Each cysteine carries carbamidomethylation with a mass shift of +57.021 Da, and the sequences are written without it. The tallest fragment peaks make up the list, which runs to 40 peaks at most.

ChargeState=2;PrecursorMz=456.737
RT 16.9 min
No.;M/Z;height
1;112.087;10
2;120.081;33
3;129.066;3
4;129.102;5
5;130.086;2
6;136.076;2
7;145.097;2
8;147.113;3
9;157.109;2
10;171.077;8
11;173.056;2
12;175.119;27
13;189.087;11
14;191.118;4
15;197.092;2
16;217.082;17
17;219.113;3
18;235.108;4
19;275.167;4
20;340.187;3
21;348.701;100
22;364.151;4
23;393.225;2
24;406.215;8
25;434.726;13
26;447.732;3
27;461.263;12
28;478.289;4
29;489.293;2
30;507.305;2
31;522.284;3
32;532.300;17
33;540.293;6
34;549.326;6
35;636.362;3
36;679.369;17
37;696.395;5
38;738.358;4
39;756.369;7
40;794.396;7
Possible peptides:
- TDFAFRR [0.99]
PTMs: none
Elemental formula: C41H61N13O11
Intensity explained: 82%
Bond coverage: 5 of 6
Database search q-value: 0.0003
Protein match: Afamin (Afm, O89020)
Neutral mass: 911.459 Da
Stretches of unproven order: F5-R6
Marked peaks: 112.087 [imm(R-NH3)]; 120.081 [imm(F)]; 157.109 [y1-H2O]; 175.119 [y1]; 189.087 [a2]; 191.118 [internal FA-CO]; 217.082 [b2]; 219.113 [internal FA]; 275.167 [y4(2+)]; 340.187 [y5-NH3(2+)]; 348.701 [y5(2+)]; 364.151 [b3]; 406.215 [y6(2+)]; 447.732 [precursor-H2O(2+)]; 461.263 [y3-NH3]; 478.289 [y3]; 522.284 [internal FAFR]; 532.300 [y4-NH3]; 549.326 [y4]; 679.369 [y5-NH3]; 696.395 [y5]; 738.358 [b6]; 794.396 [y6-NH3]

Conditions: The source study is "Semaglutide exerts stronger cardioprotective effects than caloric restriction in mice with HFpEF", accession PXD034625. Origin (species): Mus musculus. Conditions of this sample: material: blood plasma. The proteins had been digested by trypsin. Ion dissociation was performed by HCD.